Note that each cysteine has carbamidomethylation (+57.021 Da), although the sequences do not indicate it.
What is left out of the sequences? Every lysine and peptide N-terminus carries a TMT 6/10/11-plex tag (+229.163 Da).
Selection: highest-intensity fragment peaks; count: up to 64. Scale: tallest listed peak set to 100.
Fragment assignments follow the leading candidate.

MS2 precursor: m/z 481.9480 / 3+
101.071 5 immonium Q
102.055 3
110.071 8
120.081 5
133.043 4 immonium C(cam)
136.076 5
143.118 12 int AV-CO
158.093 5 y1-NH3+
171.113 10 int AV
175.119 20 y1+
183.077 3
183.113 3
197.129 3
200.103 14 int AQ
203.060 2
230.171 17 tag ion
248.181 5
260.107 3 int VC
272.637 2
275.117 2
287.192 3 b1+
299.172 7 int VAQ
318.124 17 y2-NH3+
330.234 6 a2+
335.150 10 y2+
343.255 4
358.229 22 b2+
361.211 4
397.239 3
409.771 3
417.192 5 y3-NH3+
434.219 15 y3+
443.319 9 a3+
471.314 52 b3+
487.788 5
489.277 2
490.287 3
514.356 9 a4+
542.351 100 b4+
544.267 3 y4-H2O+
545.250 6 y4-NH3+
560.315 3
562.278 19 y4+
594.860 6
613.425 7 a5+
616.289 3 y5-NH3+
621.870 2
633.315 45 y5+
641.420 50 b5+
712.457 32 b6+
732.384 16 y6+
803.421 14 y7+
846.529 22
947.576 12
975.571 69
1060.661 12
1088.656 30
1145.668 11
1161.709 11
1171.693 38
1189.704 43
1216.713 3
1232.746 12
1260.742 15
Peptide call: GALAVAVAQVCR
Probability: 99%
Modified residues: only the fixed ones
Backbone bonds with an ion: 11 of 11
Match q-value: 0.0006
Protein: Pulmonary surfactant-associated protein B (SFTPB, P07988)
Protein positions: 225-236
Species: Homo sapiens
Precursor neutral mass: 1442.822 Da
Residues the ladder does not order: none

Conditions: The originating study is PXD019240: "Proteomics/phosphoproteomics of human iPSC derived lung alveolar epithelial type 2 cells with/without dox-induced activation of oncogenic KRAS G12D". This sample is of Homo sapiens origin. Protein digestion was performed with trypsin. Instrument: Q Exactive HF-X. Where isotope peaks gave a fragment's charge, it was converted to its singly charged m/z.